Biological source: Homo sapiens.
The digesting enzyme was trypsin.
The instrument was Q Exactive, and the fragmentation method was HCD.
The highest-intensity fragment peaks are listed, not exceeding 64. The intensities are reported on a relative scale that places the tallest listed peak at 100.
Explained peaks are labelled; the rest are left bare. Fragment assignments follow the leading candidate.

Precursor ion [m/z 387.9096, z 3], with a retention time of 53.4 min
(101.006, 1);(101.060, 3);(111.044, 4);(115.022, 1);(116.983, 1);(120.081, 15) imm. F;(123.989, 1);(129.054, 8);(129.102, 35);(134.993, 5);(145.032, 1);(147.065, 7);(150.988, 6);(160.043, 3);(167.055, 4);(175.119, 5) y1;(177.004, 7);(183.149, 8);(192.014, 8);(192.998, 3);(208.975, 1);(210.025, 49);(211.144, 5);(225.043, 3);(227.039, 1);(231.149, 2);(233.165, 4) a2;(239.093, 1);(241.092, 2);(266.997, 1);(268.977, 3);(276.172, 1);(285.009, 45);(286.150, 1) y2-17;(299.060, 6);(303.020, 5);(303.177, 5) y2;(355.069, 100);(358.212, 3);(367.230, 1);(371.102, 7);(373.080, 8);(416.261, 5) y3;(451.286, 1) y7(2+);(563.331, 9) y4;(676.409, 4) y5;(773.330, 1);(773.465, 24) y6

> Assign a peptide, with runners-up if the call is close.
IFKPLFLQR
Conf.: firm
Other contenders: -

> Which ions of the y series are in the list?
y1, y2, y3, y4, y5, y6 and y7.

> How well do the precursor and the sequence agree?
The theoretical m/z is 387.9096, which gives an error of 0.0 ppm.